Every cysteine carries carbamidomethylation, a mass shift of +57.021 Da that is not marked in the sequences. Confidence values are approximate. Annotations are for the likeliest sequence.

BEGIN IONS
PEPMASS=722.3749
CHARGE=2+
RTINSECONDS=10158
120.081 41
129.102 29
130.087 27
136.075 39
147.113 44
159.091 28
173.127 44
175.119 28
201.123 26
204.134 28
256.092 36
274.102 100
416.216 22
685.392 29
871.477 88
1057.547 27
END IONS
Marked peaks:
147.113: y1 +K
204.134: y2 +G
416.216: y4 +PD
685.392: y6 +LR
871.477: y7 +W
1057.547: y8 +W
274.102: b3 +DGT
129.102: y1-H2O
130.087: y1-NH3
256.092: b3-H2O
159.091: imm W
Assignment: DGTLWWLRPDGK [0.99]
Modified residues: none
Molecular formula: C67H98N18O18
Calculated monoisotopic mass: 1442.7306 Da
Mass error: +3.2 ppm
Share of listed intensity explained: 72%
Bonds covered: 7 of 11
Order taken from the database: D1-T3, L7-R8, P9-D10

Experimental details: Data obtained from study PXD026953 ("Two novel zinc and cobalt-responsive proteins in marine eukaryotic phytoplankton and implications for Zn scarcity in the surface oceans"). Sample conditions: organism: Thalassiosira pseudonana; strain: CCMP1335; material: whole cells; treatment: zinc added (no cobalt); time: log phase; medium: EDTA-buffered trace metal seawater medium. Proteins were subjected to digestion with trypsin. MS used: Q Exactive.